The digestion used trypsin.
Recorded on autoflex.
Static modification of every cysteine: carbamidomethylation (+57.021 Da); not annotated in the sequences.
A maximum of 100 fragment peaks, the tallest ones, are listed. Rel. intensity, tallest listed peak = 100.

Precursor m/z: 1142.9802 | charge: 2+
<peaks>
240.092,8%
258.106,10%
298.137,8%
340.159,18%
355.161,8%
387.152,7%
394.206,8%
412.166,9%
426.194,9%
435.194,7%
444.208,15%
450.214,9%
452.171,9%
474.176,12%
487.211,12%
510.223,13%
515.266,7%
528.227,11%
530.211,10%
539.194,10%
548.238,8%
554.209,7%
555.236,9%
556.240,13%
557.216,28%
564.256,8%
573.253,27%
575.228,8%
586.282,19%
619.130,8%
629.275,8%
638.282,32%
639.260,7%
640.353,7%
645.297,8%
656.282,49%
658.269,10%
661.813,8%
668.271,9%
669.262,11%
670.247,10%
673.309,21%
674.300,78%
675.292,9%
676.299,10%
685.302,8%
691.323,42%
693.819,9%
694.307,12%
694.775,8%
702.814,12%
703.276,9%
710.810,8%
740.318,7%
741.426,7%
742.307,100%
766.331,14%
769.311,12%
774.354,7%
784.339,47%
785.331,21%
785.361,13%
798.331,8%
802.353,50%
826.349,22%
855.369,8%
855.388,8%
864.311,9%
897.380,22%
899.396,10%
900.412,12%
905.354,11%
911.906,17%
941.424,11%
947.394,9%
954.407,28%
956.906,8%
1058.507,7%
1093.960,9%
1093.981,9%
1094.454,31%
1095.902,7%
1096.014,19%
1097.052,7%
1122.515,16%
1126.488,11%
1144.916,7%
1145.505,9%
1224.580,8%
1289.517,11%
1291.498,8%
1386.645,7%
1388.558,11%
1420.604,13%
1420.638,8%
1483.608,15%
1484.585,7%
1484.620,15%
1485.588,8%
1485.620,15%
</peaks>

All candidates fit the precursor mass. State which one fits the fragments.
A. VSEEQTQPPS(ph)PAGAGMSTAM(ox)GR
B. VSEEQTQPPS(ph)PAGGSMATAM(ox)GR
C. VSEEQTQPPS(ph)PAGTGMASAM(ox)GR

The answer is VSEEQTQPPS(ph)PAGAGMSTAM(ox)GR, option A.

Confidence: 95%
Assigned peaks: 298.137 b(3)-18 | 387.152 int(EEQ) | 450.214 y(4) | 487.211 int(EQTQ) | 555.236 b(5)-18 | 573.253 b(5) | 638.282 y(6) | 656.282 b(6)-18 | 674.300 b(6) | 742.307 y(15)(2+) | 784.339 b(7)-18 | 785.331 b(7)-17 | 802.353 b(7) | 826.349 y(8) | 897.380 y(9) | 899.396 b(8) | 954.407 y(10) | 1058.507 y(12)-64 | 1093.981 prec-98(2+) | 1122.515 y(12) | 1289.517 y(13) | 1388.558 b(13) | 1483.608 y(15) | 1484.620 y(15) isotope | 1485.620 y(15) 2nd isotope